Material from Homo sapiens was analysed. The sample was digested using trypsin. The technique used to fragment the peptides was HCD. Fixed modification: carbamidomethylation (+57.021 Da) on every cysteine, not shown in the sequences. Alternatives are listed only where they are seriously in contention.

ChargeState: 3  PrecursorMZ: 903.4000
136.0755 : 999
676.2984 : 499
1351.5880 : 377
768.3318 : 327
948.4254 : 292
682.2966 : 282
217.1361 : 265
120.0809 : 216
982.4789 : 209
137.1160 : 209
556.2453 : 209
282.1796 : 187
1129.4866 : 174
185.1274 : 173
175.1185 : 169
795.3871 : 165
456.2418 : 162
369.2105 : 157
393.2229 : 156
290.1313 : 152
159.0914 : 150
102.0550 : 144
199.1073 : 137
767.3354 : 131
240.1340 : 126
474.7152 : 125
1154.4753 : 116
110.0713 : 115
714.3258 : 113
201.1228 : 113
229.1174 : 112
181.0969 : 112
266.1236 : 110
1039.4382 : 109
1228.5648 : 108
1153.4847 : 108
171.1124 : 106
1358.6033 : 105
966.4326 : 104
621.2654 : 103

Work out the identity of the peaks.
102.0550 -> immonium E; 110.0713 -> immonium H; 120.0809 -> immonium F; 136.0755 -> immonium Y; 171.1124 -> internal PT-CO; 175.1185 -> y(1); 181.0969 -> internal PT-H2O; 199.1073 -> internal PT; 201.1228 -> internal VE-CO; 229.1174 -> internal VE; 266.1236 -> b(2); 393.2229 -> y(3); 474.7152 -> b(8)-H2O++; 556.2453 -> b(9)-H2O++; 621.2654 -> b(5); 676.2984 -> y(11)++; 682.2966 -> y(5); 768.3318 -> b(6); 795.3871 -> y(6); 948.4254 -> b(8)-H2O; 966.4326 -> b(8); 1039.4382 -> y(8); 1129.4866 -> b(9); 1153.4847 -> y(9); 1228.5648 -> b(10); 1351.5880 -> y(11)

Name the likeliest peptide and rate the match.
HQPQ[+0.9840]EFPTYVEPTNDEICEAFR [high]

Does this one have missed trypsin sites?
Missed sites: 0.